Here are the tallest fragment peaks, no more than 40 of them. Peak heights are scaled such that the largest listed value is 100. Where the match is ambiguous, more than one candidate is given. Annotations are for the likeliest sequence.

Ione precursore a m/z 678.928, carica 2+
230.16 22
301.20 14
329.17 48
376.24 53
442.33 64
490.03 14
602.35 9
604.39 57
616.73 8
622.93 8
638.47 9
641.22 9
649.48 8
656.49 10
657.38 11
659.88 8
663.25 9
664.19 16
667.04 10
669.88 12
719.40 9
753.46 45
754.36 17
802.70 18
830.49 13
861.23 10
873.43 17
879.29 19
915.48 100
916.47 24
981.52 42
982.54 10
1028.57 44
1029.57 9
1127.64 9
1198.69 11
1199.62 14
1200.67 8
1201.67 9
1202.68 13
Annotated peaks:
301.20,a1
329.17,b1
376.24,y1
442.33,b2
604.39,y3
638.47,b4
669.88,p-H2O++
719.40,y4
753.46,b5
754.36,b5 13C
915.48,y6
916.47,y6 13C
981.52,b7
982.54,b7 13C
1028.57,y7
1029.57,y7 13C
Best hit: [TMT6plex]-VLPVDLDK[TMT6plex] (almost certain, 99%)
Mods: a TMT 6/10/11-plex tag on the N-terminus and a TMT 6/10/11-plex tag on K8
Calculated mass: 1355.8430 Da
Share of listed intensity explained: 66%
Measured neutral mass: 1355.841 Da
Order not shown by the fragments: P3-V4, L6-D7

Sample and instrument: The sample was sourced from Mus musculus. The digest was prepared with trypsin. These are CID spectra acquired on Orbitrap Fusion Lumos. Expect fragment mass errors of up to 0.5 m/z.